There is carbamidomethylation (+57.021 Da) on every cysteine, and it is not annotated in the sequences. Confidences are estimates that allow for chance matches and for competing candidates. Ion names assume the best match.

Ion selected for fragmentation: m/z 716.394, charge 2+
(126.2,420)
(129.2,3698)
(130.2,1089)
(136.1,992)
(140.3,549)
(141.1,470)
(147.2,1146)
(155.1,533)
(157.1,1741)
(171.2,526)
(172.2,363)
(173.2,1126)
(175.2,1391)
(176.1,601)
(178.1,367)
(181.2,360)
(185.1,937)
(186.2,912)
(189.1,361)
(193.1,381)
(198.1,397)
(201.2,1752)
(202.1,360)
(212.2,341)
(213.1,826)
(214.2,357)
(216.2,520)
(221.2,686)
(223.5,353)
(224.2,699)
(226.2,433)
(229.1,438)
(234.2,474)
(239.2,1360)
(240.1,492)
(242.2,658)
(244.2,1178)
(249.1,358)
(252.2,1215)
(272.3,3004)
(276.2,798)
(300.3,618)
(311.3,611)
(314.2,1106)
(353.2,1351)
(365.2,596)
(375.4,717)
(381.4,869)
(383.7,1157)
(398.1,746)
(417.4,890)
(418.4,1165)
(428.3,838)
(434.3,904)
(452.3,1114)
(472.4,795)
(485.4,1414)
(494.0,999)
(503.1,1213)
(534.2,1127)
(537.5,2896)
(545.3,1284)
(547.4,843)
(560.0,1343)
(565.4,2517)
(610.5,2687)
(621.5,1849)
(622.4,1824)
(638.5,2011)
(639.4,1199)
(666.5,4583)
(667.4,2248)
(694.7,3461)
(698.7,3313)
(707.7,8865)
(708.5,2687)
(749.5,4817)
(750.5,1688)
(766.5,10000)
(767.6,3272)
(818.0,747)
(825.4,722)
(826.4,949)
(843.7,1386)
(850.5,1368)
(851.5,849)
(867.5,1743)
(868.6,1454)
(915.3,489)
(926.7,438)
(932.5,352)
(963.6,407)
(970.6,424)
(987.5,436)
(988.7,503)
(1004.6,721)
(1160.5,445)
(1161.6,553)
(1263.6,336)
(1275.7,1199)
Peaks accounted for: 157.1 (y1-H2O), 173.2 (a2), 175.2 (y1), 201.2 (b2), 272.3 (y2), 314.2 (b3), 428.3 (y3 or b4), 434.3 (y8++), 485.4 (y4), 503.1 (y9++ or b10++), 537.5 (a5), 547.4 (b5-H2O), 560.0 (y10++), 565.4 (b5), 666.5 (b6), 667.4 (b6 isotope), 707.7 (precursor-H2O++), 749.5 (y7-NH3), 750.5 (y7-NH3 isotope), 766.5 (y7), 767.6 (y7 isotope), 850.5 (y8-NH3), 851.5 (y8-NH3 isotope), 867.5 (y8)
Sequence: SLLNHTPPSGRPR
Estimated confidence: 99%
Modifications: none | Chemical formula: C61H102N22O18 | Cleavages seen: 7 of 12 | Protein match: Serine/threonine-protein kinase tousled-like 1 (TLK1, Q9UKI8) | Location: 33-45 | Organism: Homo sapiens | Precursor neutral mass: 1430.773 Da | Residues the ladder does not order: S1-L2, N4-H5, P7-S9, G10-R11

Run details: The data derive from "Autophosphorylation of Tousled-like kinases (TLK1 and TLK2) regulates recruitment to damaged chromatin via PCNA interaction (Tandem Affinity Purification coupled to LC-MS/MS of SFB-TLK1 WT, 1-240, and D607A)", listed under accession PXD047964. The sample derives from Homo sapiens. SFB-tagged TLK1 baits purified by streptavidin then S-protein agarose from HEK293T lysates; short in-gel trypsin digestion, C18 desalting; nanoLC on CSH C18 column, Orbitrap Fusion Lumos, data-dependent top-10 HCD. Recorded for this sample: strain: HEK293T; material: cells; treatment: tandem affinity purification with SFB-TLK1 bait; extract: streptavidin and S-protein affinity purified complexes. Enzyme: trypsin. MS instrument: Orbitrap Fusion Lumos. The fragment scans are low resolution (about ±0.5 m/z).